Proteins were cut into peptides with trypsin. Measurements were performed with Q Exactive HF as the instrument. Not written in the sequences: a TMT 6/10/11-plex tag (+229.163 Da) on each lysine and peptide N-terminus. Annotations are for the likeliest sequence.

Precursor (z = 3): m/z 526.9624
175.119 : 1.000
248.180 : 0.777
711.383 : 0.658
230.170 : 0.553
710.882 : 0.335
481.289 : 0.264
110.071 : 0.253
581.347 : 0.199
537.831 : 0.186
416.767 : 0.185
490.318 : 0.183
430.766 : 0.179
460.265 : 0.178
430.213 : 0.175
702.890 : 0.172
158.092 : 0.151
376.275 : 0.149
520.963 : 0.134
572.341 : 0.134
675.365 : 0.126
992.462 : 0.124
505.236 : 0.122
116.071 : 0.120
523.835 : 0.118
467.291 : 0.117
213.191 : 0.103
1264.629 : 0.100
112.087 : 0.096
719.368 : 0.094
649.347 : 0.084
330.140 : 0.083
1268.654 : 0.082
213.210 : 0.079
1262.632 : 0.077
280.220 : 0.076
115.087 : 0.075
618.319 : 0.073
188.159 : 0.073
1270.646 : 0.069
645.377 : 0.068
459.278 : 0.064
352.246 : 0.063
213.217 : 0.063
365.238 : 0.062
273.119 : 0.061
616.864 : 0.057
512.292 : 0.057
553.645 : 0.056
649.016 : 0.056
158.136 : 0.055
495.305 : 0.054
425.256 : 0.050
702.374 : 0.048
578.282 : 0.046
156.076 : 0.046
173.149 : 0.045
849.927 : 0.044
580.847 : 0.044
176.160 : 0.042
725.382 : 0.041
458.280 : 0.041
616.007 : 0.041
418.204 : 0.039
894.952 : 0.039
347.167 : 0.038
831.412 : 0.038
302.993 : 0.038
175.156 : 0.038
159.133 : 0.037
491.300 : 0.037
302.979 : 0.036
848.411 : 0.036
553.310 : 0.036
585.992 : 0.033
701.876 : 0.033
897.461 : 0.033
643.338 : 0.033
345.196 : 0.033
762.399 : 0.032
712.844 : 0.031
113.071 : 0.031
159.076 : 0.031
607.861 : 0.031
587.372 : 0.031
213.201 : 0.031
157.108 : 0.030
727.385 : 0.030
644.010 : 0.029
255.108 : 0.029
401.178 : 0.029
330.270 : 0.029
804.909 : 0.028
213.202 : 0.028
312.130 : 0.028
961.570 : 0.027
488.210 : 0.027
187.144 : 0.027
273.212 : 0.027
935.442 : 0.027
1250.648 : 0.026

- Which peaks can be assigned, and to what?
  112.087 (R-NH3 immonium); 157.108 (y1-H2O); 158.092 (y1-NH3); 175.119 (y1); 230.170 (tag ion); 273.119 (y2-NH3); 330.140 (y3-NH3); 347.167 (y3); 401.178 (y4-NH3); 418.204 (y4); 430.766 (b4^2); 481.289 (b5^2); 488.210 (y5-NH3); 505.236 (y5); 520.963 (precursor-H2O^3); 537.831 (b6^2); 572.341 (b7-H2O^2); 581.347 (b7^2); 607.861 (b8-H2O^2); 616.864 (b8^2); 618.319 (y6); 645.377 (b9^2); 702.890 (b10^2); 719.368 (y7); 848.411 (y8); 935.442 (y9); 961.570 (b5); 992.462 (y10)

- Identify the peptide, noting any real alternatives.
  KGSETLSAGDR
P(correct): 99%

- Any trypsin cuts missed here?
  Missed cleavage count: 1; located after K1.